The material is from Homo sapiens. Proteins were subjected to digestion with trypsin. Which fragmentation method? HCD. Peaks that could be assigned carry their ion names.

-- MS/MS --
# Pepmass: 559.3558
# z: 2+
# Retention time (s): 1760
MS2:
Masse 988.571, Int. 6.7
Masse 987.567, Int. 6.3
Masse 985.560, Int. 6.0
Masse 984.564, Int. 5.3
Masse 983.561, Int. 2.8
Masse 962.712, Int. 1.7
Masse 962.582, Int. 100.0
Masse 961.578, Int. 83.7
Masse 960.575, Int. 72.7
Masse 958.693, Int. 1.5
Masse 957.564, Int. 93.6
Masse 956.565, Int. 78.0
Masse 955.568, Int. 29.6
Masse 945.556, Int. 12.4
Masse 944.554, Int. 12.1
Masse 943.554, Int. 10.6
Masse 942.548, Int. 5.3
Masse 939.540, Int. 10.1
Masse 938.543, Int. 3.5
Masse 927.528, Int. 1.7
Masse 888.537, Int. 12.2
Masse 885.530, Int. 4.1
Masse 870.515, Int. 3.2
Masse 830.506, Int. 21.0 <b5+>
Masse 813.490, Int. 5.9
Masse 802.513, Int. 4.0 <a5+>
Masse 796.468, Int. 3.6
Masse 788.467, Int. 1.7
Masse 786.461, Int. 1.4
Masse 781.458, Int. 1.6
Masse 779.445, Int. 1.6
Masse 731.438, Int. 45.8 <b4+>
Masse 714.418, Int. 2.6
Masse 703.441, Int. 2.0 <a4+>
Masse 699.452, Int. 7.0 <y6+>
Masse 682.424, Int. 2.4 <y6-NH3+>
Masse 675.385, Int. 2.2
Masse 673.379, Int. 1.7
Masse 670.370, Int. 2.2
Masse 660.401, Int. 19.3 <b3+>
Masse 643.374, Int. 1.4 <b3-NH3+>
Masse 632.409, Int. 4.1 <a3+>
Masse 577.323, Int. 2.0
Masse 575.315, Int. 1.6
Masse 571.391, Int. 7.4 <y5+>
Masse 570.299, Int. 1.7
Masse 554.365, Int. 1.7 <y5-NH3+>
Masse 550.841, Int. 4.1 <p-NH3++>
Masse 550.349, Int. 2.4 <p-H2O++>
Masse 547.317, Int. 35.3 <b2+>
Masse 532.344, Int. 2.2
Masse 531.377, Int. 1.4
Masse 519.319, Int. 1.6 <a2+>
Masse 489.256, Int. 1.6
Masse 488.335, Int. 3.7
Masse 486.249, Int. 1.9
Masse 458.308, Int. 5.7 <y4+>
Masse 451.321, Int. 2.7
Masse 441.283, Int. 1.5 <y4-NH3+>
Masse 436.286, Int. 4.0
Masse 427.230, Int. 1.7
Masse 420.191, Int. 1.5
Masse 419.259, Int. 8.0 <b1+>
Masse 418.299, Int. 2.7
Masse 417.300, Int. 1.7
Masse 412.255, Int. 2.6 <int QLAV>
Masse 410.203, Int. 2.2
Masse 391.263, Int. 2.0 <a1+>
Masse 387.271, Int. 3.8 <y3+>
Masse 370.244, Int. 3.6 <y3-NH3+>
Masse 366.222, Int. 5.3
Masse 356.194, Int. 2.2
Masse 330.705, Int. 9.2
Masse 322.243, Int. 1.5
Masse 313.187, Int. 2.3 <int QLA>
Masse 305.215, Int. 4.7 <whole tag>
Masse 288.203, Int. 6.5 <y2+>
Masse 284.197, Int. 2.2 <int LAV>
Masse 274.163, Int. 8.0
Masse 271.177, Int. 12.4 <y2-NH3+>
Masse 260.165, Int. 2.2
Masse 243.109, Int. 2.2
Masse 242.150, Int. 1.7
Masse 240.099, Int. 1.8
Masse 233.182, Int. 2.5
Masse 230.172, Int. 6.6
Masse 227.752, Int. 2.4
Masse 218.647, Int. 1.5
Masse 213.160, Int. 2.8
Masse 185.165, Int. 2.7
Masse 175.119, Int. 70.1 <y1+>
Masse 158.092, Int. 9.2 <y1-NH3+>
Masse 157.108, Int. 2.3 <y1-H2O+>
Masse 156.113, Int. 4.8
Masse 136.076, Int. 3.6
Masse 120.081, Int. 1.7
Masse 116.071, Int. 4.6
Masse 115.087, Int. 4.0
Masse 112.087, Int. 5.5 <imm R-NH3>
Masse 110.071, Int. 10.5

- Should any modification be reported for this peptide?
  Yes: a TMTpro tag on the N-terminus.

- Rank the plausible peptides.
  1. [TMTpro]-NQLAVLR - very strong, 99%

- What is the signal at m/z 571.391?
  The ion y5+ gives the peak at m/z 571.391; it corresponds to the last 5 residues (LAVLR), charge 1+.

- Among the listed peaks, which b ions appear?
  b1, b2, b3, b4 and b5.

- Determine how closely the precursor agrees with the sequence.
  The deviation from the calculated m/z of 559.3543 is +2.7 ppm.